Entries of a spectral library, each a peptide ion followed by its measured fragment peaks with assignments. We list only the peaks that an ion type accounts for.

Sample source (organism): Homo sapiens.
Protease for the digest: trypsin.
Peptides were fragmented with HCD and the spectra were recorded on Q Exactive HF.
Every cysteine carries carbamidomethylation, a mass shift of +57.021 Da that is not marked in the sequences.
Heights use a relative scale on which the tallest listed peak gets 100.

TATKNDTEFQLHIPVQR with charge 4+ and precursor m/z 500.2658
m_z = 145.097 RelativeIntensity = 100 ann = a(2)
m_z = 173.092 RelativeIntensity = 25 ann = b(2)
m_z = 175.119 RelativeIntensity = 28 ann = y(1)
m_z = 230.150 RelativeIntensity = 24 ann = int(TK)
m_z = 250.155 RelativeIntensity = 18 ann = y(4)^2
m_z = 251.150 RelativeIntensity = 16 ann = int(LH)
m_z = 375.222 RelativeIntensity = 13 ann = y(6)^2
m_z = 569.330 RelativeIntensity = 30 ann = y(9)^2
m_z = 612.381 RelativeIntensity = 40 ann = y(5)
m_z = 749.443 RelativeIntensity = 51 ann = y(6)
m_z = 798.910 RelativeIntensity = 22 ann = b(14)^2
m_z = 862.527 RelativeIntensity = 16 ann = y(7)
Confidence in the match: 0.99

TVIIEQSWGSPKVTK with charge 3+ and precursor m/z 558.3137
m_z = 129.102 RelativeIntensity = 27 ann = y(1)-18
m_z = 159.092 RelativeIntensity = 8 ann = immonium W
m_z = 173.129 RelativeIntensity = 100 ann = a(2)
m_z = 199.180 RelativeIntensity = 23 ann = int(II-28)
m_z = 201.124 RelativeIntensity = 37 ann = b(2)
m_z = 227.175 RelativeIntensity = 10 ann = int(II)
m_z = 248.162 RelativeIntensity = 7 ann = y(2)
m_z = 572.379 RelativeIntensity = 12 ann = y(5)
m_z = 614.818 RelativeIntensity = 10 ann = y(11)-18^2
m_z = 623.824 RelativeIntensity = 9 ann = y(11)^2
m_z = 680.372 RelativeIntensity = 8 ann = y(12)^2
m_z = 716.430 RelativeIntensity = 28 ann = y(7)
m_z = 902.508 RelativeIntensity = 18 ann = y(8)
m_z = 989.533 RelativeIntensity = 18 ann = y(9)
m_z = 1246.648 RelativeIntensity = 10 ann = y(11)
Confidence in the match: 0.99